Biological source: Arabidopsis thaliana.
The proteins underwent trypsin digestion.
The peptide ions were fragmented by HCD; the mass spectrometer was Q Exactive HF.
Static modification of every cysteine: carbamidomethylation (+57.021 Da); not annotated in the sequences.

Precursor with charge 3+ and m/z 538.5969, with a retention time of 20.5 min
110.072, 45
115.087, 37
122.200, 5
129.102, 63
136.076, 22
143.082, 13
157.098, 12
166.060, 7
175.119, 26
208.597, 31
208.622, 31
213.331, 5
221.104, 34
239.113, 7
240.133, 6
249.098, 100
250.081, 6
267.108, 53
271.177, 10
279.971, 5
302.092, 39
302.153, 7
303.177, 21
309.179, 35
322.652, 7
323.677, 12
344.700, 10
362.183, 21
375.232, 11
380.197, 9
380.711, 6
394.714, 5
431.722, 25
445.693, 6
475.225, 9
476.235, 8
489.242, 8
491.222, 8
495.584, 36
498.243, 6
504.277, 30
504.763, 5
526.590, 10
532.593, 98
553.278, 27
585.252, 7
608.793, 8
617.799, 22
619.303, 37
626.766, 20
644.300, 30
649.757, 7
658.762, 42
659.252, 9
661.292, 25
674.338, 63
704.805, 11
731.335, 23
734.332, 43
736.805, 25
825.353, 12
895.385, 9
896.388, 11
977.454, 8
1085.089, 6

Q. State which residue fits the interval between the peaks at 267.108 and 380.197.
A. The spacing of 113.089 matches leucine or isoleucine (L/I), whose residue mass is 113.084.

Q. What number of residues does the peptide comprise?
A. The peptide has 13 residues.

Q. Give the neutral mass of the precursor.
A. Multiplying (m/z − 1.00728) by 3 gives a neutral mass of 1612.769 Da.

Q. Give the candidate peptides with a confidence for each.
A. EHLEKDKDDESLR, probability 0.99

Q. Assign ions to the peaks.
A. 175.119 = y1 | 375.232 = y3 | 504.277 = y4 | 619.303 = y5 | 734.332 = y6 | 431.722 = y7 2+ | 977.454 = y8 | 553.278 = y9 2+ | 617.799 = y10 2+ | 674.338 = y11 2+ | 495.584 = y12 3+ | 267.108 = b2 | 380.197 = b3 | 498.243 = b8 2+ | 271.177 = y2-NH3 | 608.793 = y10-H2O 2+ | 249.098 = b2-H2O | 362.183 = b3-H2O | 491.222 = b4-H2O | 489.242 = b8-H2O 2+ | 239.113 = a2 | 532.593 = p-H2O 3+ | 110.072 = Imm-H